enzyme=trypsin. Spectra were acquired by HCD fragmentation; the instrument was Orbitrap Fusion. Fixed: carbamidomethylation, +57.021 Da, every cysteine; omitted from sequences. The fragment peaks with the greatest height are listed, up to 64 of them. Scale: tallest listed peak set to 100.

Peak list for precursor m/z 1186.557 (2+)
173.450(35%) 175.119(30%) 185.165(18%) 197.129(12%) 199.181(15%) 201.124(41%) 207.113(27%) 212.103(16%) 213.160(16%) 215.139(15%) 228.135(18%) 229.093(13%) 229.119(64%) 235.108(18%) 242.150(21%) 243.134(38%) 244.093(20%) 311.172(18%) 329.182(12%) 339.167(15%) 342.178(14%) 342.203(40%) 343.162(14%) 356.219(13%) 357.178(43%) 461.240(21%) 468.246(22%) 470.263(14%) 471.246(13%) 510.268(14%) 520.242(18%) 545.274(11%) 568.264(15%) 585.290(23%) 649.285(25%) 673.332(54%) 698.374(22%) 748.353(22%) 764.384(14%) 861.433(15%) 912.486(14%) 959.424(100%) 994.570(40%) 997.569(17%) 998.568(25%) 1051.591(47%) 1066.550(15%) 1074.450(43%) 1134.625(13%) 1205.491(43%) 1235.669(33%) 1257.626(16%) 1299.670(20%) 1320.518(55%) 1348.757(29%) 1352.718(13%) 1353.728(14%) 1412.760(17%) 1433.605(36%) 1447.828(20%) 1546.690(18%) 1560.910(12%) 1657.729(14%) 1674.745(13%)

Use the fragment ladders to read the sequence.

Precursor record: m/z 1186.557 | charge 2+ | neutral mass 2371.099 Da.

The y-ion series, read from the C-terminus, with a start of 19.018 (water plus a proton):
y1 175.119: +156.101 = R
y ion 510.268: +335.149 = a gap that this step does not resolve
y ion 673.332: +163.064 = Y
y ion 959.424: +286.092 = a gap that this step does not resolve
y ion 1074.450: +115.026 = tentatively D
y ion 1205.491: +131.041 = M
y ion 1320.518: +115.027 = D
y ion 1433.605: +113.087 = L/I
y ion 1546.690: +113.085 = L/I
y ion 1674.745: +128.055 = Q
Spacing between the final y ion and MH+: 697.36 = a gap that this step does not resolve

b series, read from the N-terminus, starting from a proton (1.007):
b2 229.119: +228.112 = a mass that would fit D + L/I, or E + V, or M + P
b3 342.203: +113.084 = L/I
b4 471.246: +129.043 = E
b5 585.290: +114.044 = N
b6 698.374: +113.084 = L/I

Result: {228.112}LENLQLLDM{115.026}{286.092}Y{335.149}R, incomplete where a mass is shown. Each L may be isoleucine.

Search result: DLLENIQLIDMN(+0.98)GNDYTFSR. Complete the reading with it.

228.112: DL, 228.111 by calculation
115.026: N(+0.98), 115.027 by calculation
286.092: GND, 286.091 by calculation
335.149: TFS, 335.148 by calculation
Calculated mass 2371.100 Da; observed 2371.099 Da.

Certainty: confident, 99%
Peak annotations: 175.119 y1, 201.124 a2, 207.113 internal FS-CO, 215.139 internal LE-CO, 228.135 internal NI, 229.119 b2, 235.108 internal FS, 242.150 internal IQ, 243.134 internal LE, 244.093 internal EN, 339.167 internal LEN-H2O, 342.203 b3, 356.219 internal LLE, 357.178 internal LEN, 470.263 internal LLEN, 471.246 b4, 510.268 y4, 568.264 b5-NH3, 585.290 b5, 673.332 y5, 698.374 b6, 959.424 y8, 1074.450 y9, 1205.491 y10, 1320.518 y11, 1433.605 y12, 1546.690 y13, 1657.729 y14-NH3, 1674.745 y14